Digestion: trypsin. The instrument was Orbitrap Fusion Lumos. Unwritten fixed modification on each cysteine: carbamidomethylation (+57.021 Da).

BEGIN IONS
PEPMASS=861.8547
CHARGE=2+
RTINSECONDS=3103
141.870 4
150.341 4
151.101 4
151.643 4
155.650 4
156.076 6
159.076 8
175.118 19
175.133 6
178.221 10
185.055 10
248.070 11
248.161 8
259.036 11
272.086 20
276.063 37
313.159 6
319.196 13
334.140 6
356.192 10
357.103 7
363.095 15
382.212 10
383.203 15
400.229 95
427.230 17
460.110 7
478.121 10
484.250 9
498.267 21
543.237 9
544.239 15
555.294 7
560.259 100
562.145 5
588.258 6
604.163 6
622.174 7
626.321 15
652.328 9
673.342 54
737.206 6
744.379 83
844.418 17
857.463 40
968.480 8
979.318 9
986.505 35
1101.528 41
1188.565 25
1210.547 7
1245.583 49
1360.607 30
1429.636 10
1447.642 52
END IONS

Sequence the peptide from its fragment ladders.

Precursor record: m/z 861.8547 | charge 2+ | neutral mass 1721.695 Da.

Series: y; read from: C-terminus; start: water plus a proton (19.018):
y1 175.118: +156.100 = R
y3 400.229: +225.111 = possibly P + Q (order not shown)
y4 560.259: +160.030 = C(+57.02)
y5 673.342: +113.083 = L/I
y6 744.379: +71.037 = A
y7 857.463: +113.084 = L/I
y8 986.505: +129.042 = E
y9 1101.528: +115.023 = D
y10 1188.565: +87.037 = S
y11 1245.583: +57.018 = G
y12 1360.607: +115.024 = D
y13 1447.642: +87.035 = S
MH+ minus the last y ion: 275.06 = possibly C(+57.02) + D (order not shown)

From the N-terminus, the b series, with one proton (1.007) as its origin:
b2 276.063: +275.056 = possibly C(+57.02) + D (order not shown)
b3 363.095: +87.032 = S
b4 478.121: +115.026 = D
b6 622.174: +144.053 = possibly G + S (order not shown)
b7 737.206: +115.032 = D
b9 979.318: +242.112 = possibly E + L/I, or N + Q (order not shown)

So far the sequence reads {275.056}SDGSDELALC{225.111}R, with masses in place of the unread parts. Any L could be I.

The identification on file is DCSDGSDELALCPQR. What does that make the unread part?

- DC[+57.0215]: calculated 275.058, observed 275.056
- PQ: calculated 225.111, observed 225.111
Whole peptide: calculated 1721.698 Da, measured 1721.695.

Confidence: 0.99
Peak labels:
ion	m/z
y(1)+	175.118
a(2)+	248.070
b(2)+	276.063
b(3)+	363.095
y(3)-NH3+	383.203
y(3)+	400.229
b(4)-H2O+	460.110
b(4)+	478.121
y(4)-NH3+	543.237
y(4)+	560.259
b(6)-H2O+	604.163
b(6)+	622.174
y(5)+	673.342
b(7)+	737.206
y(6)+	744.379
y(7)+	857.463
b(9)+	979.318
y(8)+	986.505
y(9)+	1101.528
y(10)+	1188.565
y(11)+	1245.583
y(12)+	1360.607
y(13)-H2O+	1429.636
y(13)+	1447.642